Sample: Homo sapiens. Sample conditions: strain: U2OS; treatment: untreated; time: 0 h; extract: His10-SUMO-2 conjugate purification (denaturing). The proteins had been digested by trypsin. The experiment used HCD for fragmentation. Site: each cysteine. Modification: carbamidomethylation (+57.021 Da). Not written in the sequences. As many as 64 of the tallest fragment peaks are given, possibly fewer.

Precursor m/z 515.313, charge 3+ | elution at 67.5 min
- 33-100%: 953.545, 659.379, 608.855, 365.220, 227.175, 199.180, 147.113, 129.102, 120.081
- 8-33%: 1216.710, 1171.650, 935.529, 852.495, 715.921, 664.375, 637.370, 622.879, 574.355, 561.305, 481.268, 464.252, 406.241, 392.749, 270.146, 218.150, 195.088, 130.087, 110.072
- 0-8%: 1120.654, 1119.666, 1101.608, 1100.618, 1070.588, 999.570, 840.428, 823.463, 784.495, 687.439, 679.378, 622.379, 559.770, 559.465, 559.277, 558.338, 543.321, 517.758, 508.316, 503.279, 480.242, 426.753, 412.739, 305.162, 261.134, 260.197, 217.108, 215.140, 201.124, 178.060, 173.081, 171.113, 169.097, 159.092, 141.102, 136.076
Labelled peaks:
y1: 147.11
y2: 218.15
y3: 365.22
y4: 480.24
y8: 935.53
y10: 1119.67
y11: 1216.71
y11++: 608.86
y11+++: 406.24
y12++: 659.38
y13++: 715.92
b2: 227.18
y1-H2O: 129.10
y1-NH3: 130.09
y2-NH3: 201.12
y5-H2O: 561.31
a2: 199.18
int(PA-CO): 141.10
int(PA): 169.10
int(IT): 215.14
int(TPA): 270.15
imm. F: 120.08
Putative peptide: IITPAITRVVDFAK
Est. probability: 0.99
PTMs: none; Calculated mass: 1542.9134 Da; Backbone bonds with an ion: 9 of 13; Precursor neutral mass: 1542.917 Da; Order not fixed by the main ion series: A5-I6, T7-V10